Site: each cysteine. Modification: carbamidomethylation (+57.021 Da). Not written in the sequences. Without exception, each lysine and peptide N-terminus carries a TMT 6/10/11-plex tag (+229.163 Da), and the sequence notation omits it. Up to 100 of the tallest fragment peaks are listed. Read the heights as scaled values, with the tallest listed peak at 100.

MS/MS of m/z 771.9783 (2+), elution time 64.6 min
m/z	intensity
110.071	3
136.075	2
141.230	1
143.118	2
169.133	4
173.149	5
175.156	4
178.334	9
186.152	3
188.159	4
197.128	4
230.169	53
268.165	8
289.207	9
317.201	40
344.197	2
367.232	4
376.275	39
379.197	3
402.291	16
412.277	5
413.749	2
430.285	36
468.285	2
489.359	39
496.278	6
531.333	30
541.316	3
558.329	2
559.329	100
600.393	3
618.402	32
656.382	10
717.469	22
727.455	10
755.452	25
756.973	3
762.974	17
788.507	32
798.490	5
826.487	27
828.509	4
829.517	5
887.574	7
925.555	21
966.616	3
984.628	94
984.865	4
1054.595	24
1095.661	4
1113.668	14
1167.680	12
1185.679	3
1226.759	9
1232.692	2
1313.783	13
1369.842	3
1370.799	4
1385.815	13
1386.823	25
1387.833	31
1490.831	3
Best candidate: SLEPVAVELK
Confidence: 0.99
Other possibilities: none in contention
Chemical formula: C65[13C]8H125N13[15N]2O20 | Error: -0.9 ppm | Intensity explained: 83% | Bond coverage: 9 of 9 | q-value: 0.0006 | Protein match: Phosphoglycerate kinase 1 (PGK1, P00558) | Species: Homo sapiens | Precursor neutral mass: 1541.942 Da | Stretches of unproven order: none
Explained peaks:
- 169.133: internal-PV-CO
- 197.128: internal-PV
- 230.169: tag ion
- 268.165: internal-PVA
- 289.207: a1
- 317.201: b1
- 367.232: internal-PVAV
- 376.275: y1
- 402.291: a2
- 412.277: b2-H2O
- 430.285: b2
- 489.359: y2
- 496.278: internal-PVAVE
- 531.333: a3
- 541.316: b3-H2O
- 559.329: b3
- 600.393: y3-H2O
- 618.402: y3
- 656.382: b4
- 717.469: y4
- 727.455: a5
- 755.452: b5
- 762.974: precursor-H2O++
- 788.507: y5
- 798.490: a6
- 826.487: b6
- 887.574: y6
- 925.555: b7
- 966.616: y7-H2O
- 984.628: y7
- 1054.595: b8
- 1095.661: y8-H2O
- 1113.668: y8
- 1167.680: b9
- 1226.759: y9

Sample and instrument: The sample comes from Homo sapiens. Digestion protease: trypsin. For these measurements the instrument was Orbitrap Fusion Lumos and fragmentation was done by HCD.